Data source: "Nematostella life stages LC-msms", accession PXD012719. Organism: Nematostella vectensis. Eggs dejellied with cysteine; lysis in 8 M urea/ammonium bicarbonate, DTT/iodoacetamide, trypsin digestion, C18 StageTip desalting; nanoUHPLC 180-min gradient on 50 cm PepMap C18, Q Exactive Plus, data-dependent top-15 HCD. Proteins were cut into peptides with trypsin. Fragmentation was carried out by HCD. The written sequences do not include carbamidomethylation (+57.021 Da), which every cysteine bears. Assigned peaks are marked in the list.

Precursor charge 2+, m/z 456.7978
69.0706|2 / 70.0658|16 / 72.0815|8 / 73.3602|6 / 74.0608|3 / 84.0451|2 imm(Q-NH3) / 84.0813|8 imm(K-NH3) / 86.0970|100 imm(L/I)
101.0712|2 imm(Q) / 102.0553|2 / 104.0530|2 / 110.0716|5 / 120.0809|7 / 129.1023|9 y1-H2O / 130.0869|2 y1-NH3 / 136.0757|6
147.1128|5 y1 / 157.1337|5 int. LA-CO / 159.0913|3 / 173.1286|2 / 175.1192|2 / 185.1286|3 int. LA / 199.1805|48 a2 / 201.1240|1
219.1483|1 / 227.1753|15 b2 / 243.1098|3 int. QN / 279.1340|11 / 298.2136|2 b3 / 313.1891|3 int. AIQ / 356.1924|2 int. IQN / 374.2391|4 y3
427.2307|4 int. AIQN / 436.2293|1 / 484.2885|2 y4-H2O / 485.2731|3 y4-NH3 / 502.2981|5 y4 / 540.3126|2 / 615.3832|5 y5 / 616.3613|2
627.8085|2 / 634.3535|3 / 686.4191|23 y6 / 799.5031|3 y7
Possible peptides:
1. LLAIQNIK (99%)
Modified residues: none
Formula: C42H77N11O11
Theoretical neutral mass: 911.5804 Da
Share of listed intensity explained: 75%
Bonds covered: 6 of 7
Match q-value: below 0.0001